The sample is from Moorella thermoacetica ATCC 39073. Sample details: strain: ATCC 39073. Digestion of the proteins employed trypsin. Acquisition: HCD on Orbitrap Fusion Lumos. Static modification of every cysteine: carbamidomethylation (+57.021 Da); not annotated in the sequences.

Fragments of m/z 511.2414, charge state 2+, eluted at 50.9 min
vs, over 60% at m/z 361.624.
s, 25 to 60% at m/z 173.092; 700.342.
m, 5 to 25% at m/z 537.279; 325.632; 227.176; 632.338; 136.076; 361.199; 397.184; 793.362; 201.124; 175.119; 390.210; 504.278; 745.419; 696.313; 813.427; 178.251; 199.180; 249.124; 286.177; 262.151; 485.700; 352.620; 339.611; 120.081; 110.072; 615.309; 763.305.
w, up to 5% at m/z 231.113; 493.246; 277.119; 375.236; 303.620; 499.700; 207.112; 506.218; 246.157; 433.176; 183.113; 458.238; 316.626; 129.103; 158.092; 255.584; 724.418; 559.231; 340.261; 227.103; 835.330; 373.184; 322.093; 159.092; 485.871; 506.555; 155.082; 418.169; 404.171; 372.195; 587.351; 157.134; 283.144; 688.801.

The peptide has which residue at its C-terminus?
Arginine [R].

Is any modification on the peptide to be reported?
The answer is no.

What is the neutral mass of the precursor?
Result 1020.468 Da; calc: (m/z − 1.00728) × 2.

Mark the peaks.
imm. Y (136.08); y1-17 (158.09); imm. W (159.09); y1 (175.12); a2 (201.12); y2 (361.20); y6(2+) (397.18); y5 (696.31); y6 (793.36)

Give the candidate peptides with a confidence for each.
EVPGYDWR [good]
Apparently also in the isolation window: EFIQELSR (2+, m/z 511.27): y2 (262.15); b2 (277.12); y3 (375.24); y4 (504.28); y5 (632.34); y6 (745.42)